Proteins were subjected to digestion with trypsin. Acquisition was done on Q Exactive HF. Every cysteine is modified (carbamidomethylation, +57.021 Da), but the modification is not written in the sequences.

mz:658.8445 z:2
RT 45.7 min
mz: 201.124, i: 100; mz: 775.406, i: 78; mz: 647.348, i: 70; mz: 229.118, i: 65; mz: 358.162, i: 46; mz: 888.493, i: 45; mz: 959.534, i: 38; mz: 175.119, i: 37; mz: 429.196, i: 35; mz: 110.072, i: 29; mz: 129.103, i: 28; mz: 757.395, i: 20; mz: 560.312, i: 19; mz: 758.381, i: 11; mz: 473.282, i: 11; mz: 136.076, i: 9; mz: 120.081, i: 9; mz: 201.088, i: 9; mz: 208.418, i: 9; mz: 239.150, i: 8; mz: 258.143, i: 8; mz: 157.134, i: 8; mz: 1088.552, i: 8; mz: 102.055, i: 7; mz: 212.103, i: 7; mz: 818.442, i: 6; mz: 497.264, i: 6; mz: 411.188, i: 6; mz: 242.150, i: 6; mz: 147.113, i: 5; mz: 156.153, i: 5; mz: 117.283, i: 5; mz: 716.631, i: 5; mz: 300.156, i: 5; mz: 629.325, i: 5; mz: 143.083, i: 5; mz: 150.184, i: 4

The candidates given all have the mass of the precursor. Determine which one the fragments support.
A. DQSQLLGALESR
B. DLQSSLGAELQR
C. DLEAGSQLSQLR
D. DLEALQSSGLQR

Answer: D
Matched b and y ion counts: 1 for A, 3 for B, 7 for C and 11 for D.

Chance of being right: 99%
Peak identities: 102.055 = immonium E | 175.119 = y1 | 201.088 = internal EA | 201.124 = a2 | 229.118 = b2 | 242.150 = internal LQ | 258.143 = internal SGL | 358.162 = b3 | 411.188 = b4-H2O | 429.196 = b4 | 473.282 = y4 | 560.312 = y5 | 629.325 = y6-H2O | 647.348 = y6 | 757.395 = y7-H2O | 758.381 = y7-NH3 | 775.406 = y7 | 888.493 = y8 | 959.534 = y9 | 1088.552 = y10